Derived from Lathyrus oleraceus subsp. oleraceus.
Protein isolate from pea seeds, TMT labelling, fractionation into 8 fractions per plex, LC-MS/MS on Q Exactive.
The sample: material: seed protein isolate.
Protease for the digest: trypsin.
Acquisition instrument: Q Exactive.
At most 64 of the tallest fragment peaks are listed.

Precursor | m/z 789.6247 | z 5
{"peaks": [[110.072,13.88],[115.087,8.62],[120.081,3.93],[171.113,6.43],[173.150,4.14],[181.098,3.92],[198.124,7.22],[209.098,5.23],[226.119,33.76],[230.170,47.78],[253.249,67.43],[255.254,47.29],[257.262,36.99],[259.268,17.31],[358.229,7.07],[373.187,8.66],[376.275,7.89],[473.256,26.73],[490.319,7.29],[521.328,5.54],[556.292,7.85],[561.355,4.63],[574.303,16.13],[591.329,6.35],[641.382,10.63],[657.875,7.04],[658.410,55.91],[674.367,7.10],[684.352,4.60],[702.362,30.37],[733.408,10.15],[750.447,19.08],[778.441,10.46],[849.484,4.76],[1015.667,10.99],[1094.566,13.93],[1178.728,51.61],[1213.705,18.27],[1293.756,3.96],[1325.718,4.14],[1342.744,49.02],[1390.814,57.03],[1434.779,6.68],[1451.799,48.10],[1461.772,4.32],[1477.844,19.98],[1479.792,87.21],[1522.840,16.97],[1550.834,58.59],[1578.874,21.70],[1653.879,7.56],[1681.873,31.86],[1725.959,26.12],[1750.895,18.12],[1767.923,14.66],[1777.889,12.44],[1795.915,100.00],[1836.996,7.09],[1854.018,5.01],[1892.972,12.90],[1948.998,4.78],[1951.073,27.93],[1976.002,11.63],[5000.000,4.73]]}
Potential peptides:
1) (+229.16)-QDTQPGK(+229.16)EHAMNPTPQFTSPDYK(+229.16)PANK(+229.16) (confidence 99%)
Modifications: a TMT 6/10/11-plex tag on the N-terminus, a TMT 6/10/11-plex tag on K7, a TMT 6/10/11-plex tag on K23 and a TMT 6/10/11-plex tag on K27 | Theoretical neutral mass: 3943.0710 Da | Mass error: +4.1 ppm | Share of listed intensity explained: 76% | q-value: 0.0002 | Protein match: NADPH-dependent aldehyde reductase 1 (KIW84_030484, A0A9D4XPH4) | Observed mass: 3943.087 Da | Residues the ladder does not order: P5-K7, F17-T18
Explained peaks:
- 110.07: imm. H
- 120.08: imm. F
- 198.12: int(QP-CO)
- 226.12: int(QP)
- 230.17: intact tag
- 358.23: b1
- 373.19: int(PQF)
- 376.28: y1
- 473.26: b2
- 490.32: y2
- 521.33: int(YK(+229.16))
- 556.29: b3-H2O
- 561.36: y3
- 574.30: b3
- 641.38: y4-NH3
- 658.41: y4
- 674.37: a4
- 684.35: b4-H2O
- 702.36: b4
- 733.41: int(PDYK(+229.16))
- 778.44: int(PGK(+229.16)EH)
- 849.48: int(PGK(+229.16)EHA)
- 1015.67: y5
- 1178.73: y6
- 1213.71: b7
- 1293.76: y7
- 1325.72: b8-NH3
- 1342.74: b8
- 1390.81: y8
- 1451.80: a9
- 1477.84: y9
- 1479.79: b9
- 1522.84: a10
- 1550.83: b10
- 1653.88: a11
- 1681.87: b11
- 1725.96: y11
- 1767.92: a12
- 1795.92: b12
- 1837.00: y12-NH3
- 1854.02: y12
- 1892.97: b13
- 1951.07: y13
- 1976.00: b14-H2O